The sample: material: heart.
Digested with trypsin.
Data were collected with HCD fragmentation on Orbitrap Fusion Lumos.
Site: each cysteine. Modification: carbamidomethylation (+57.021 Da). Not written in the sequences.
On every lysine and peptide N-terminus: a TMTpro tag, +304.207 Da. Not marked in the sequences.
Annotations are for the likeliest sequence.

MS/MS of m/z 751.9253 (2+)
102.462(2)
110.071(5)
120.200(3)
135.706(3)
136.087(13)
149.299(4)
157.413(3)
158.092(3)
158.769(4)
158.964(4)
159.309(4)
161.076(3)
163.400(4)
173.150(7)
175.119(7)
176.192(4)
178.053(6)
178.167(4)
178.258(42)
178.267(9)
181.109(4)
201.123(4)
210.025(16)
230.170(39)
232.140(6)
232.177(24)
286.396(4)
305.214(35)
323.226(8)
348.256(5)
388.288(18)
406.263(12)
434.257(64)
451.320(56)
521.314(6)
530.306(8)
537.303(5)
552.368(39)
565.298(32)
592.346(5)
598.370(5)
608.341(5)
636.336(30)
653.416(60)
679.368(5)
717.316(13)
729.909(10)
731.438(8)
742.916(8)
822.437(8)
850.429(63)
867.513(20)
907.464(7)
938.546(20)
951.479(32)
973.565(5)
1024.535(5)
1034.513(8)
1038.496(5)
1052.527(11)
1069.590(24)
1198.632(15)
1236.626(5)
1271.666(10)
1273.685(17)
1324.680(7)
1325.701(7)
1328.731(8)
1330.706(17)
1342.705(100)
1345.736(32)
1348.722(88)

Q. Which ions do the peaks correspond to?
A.
201.123 → internal VT
305.214 → cleaved tag
406.263 → a1
434.257 → b1
451.320 → y1
537.303 → a2
552.368 → y2
565.298 → b2
608.341 → a3
636.336 → b3
653.416 → y3
742.916 → parent-H2O++
822.437 → a5
850.429 → b5
867.513 → y5
938.546 → y6
951.479 → b6
1024.535 → a7
1034.513 → b7-H2O
1052.527 → b7
1069.590 → y7

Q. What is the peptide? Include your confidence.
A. EMADVTTK
Probability: 0.99

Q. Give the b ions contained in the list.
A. b1, b2, b3, b5, b6 and b7.